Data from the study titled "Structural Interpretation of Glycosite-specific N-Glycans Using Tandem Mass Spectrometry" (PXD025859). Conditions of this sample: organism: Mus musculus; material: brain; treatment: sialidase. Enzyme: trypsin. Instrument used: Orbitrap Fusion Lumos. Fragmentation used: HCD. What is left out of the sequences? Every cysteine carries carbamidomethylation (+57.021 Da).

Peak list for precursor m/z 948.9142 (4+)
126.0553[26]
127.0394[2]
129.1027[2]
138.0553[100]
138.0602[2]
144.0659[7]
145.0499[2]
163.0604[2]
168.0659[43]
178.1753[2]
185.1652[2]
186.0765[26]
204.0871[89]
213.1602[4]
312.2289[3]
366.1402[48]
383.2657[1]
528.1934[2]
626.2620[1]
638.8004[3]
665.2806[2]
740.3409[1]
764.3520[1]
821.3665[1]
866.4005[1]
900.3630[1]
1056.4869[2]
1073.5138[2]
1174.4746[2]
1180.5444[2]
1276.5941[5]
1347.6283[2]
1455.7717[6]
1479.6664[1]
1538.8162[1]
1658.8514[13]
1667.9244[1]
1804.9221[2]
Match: VLVAPPSEEAN(+2336.85)TTK [strong]
Intensity explained: 85%; Cleavages seen: 3 of 13; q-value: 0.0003; Protein match: Excitatory amino acid transporter 2 (Slc1a2, P43006); Taxon: Mus musculus; Order not fixed by the main ion series: V1-L2, P5-K14
Explained peaks: 129.1027 y1-H2O; 138.0553 ox HexNAc fragment; 144.0659 ox HexNAc fragment; 168.0659 ox HexNAc-2H2O; 185.1652 a2; 186.0765 ox HexNAc-H2O; 204.0871 ox HexNAc; 213.1602 b2; 312.2289 b3; 366.1402 ox HexHexNAc; 383.2657 b4; 528.1934 ox Hex2HexNAc; 1056.4869 y10-NH3; 1073.5138 y10; 1455.7717 Y0; 1658.8514 Y1; 1804.9221 Y1+Fuc